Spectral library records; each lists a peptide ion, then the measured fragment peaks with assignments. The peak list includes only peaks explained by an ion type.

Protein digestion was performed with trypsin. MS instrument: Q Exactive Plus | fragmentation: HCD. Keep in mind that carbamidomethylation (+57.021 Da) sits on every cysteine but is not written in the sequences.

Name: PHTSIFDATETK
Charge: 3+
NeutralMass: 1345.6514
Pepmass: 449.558
peaks:
  110.071: 33  # imm. H
  120.081: 999  # imm. F
  129.102: 85  # y1-H2O
  130.086: 29  # y1-NH3
  147.112: 61  # y1
  159.076: 60  # int(DA-CO)
  187.071: 21  # int(DA)
  203.102: 21  # int(TE-CO)
  207.124: 23  # a2
  213.086: 17  # int(TE-H2O)
  230.150: 29  # y2-H2O
  231.097: 34  # int(TE)
  235.118: 282  # b2
  239.113: 15  # int(HT)
  248.160: 164  # y2
  263.101: 33  # int(FD)
  270.108: 30  # int(DAT-H2O)
  288.116: 23  # int(DAT)
  332.145: 16  # int(TET)
  336.166: 55  # b3
  359.191: 49  # y3-H2O
  377.200: 34  # y3
  405.187: 132  # b4-H2O
  417.162: 12  # int(DATE)
  423.198: 95  # b4
  460.238: 12  # y4-H2O
  478.249: 110  # y4
  508.287: 48  # a5
  518.271: 143  # b5-H2O
  531.275: 27  # y5-H2O
  536.281: 63  # b5
  549.285: 95  # y5
  646.301: 51  # y6-H2O
  647.292: 31  # y6-NH3
  664.312: 279  # y6
  683.342: 11  # b6
  793.363: 15  # y7-H2O
  811.378: 34  # y7
Estimated confidence: 0.99

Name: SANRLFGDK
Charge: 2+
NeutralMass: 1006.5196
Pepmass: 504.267
peaks:
  84.081: 826  # imm. K-NH3
  86.097: 995  # imm. L/I
  87.056: 118  # imm. N
  88.039: 54  # imm. D
  101.107: 55  # imm. K
  120.081: 447  # imm. F
  129.102: 999  # y1-H2O
  130.086: 701  # y1-NH3
  131.081: 510  # a2
  147.112: 864  # y1
  159.076: 303  # b2
  244.127: 65  # y2-H2O
  245.111: 55  # y2-NH3
  262.138: 190  # y2
  319.160: 287  # y3
  425.231: 67  # y7++
  429.219: 259  # b4
  460.750: 99  # y8++
  466.229: 154  # y4
  495.260: 77  # p-H2O++
  495.756: 97  # p-NH3++
  514.307: 61  # a5
  542.303: 162  # b5
  579.312: 64  # y5
  661.375: 165  # a6
  689.371: 224  # b6
  718.393: 78  # y6-NH3
  746.391: 182  # b7
  832.427: 73  # y7-NH3
  849.456: 144  # y7
  861.418: 617  # b8
Estimated confidence: 0.99

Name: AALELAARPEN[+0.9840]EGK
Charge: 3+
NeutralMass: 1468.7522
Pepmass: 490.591
peaks:
  102.055: 169  # imm. E
  115.087: 951  # a2
  129.102: 716  # y1-H2O
  130.086: 298  # y1-NH3
  143.081: 660  # b2
  147.112: 441  # y1
  157.133: 376  # int(AL-CO)
  185.128: 268  # int(AL)
  186.122: 193  # y2-H2O
  204.134: 879  # y2
  215.138: 778  # int(LE-CO)
  243.133: 688  # int(LE)
  256.165: 232  # b3
  314.170: 117  # int(ALE)
  315.165: 401  # y3-H2O
  333.176: 413  # y3
  356.218: 74  # int(LEL)
  412.264: 76  # int(LAAR)
  448.201: 205  # y4
  451.220: 183  # y8++
  486.739: 545  # y9++
  543.282: 999  # y10++
  598.797: 303  # y11-H2O++
  607.802: 624  # y11++
  664.343: 275  # y12++
  674.297: 181  # y6
  901.434: 223  # y8
  972.471: 417  # y9
  1085.557: 213  # y10
Estimated confidence: 0.99

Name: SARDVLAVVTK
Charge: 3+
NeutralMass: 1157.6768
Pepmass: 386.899
peaks:
  84.081: 286  # imm. K-NH3
  86.096: 999  # imm. L/I
  88.039: 26  # imm. D
  112.086: 41  # imm. R-NH3
  129.101: 344  # y1-H2O
  130.085: 199  # y1-NH3
  143.117: 161  # int(AV-CO)
  147.112: 288  # y1
  157.133: 66  # int(LA-CO)
  159.075: 24  # b2
  171.111: 125  # int(AV)
  171.148: 29  # int(VV-CO)
  173.127: 66  # int(VT-CO)
  185.127: 50  # int(LA)
  199.144: 25  # int(VV)
  201.122: 95  # int(VT)
  215.604: 41  # b4++
  230.148: 51  # y2-H2O
  248.159: 256  # y2
  270.178: 31  # int(AVV)
  329.216: 22  # y3-H2O
  347.226: 142  # y3
  430.199: 202  # b4
  446.294: 76  # y4
  501.276: 124  # a5
  517.331: 139  # y5
  529.267: 250  # b5
  614.355: 45  # a6
  642.352: 105  # b6
  713.386: 67  # b7
Estimated confidence: 0.99

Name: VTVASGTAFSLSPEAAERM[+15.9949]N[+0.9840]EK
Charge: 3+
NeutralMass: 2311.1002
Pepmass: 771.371
peaks:
  159.077: 163  # int(AS)
  173.127: 980  # a2
  183.112: 705  # b2-H2O
  201.122: 999  # b2
  254.150: 155  # int(TVA-H2O)
  258.144: 586  # y2-H2O
  272.161: 205  # int(TVA)
  276.154: 623  # y2
  282.180: 837  # b3-H2O
  739.862: 298  # y13++
  813.387: 192  # y14++
  813.894: 214  # y14++ isotope
  848.906: 183  # y15++
  895.937: 190  # y17-CH4SO++
  927.939: 228  # y17++
  939.459: 224  # y18-CH4SO++
  962.454: 229  # y18-H2O++
  965.456: 211  # y8
  971.444: 368  # y18++
  998.477: 152  # y19-NH3++
  1006.980: 299  # y19++
  1056.515: 194  # y20++
  1191.521: 851  # y10
  1214.578: 221  # y11-CH4SO
  1278.556: 480  # y11
  1391.658: 146  # y12
  1478.695: 236  # y13
Estimated confidence: 0.90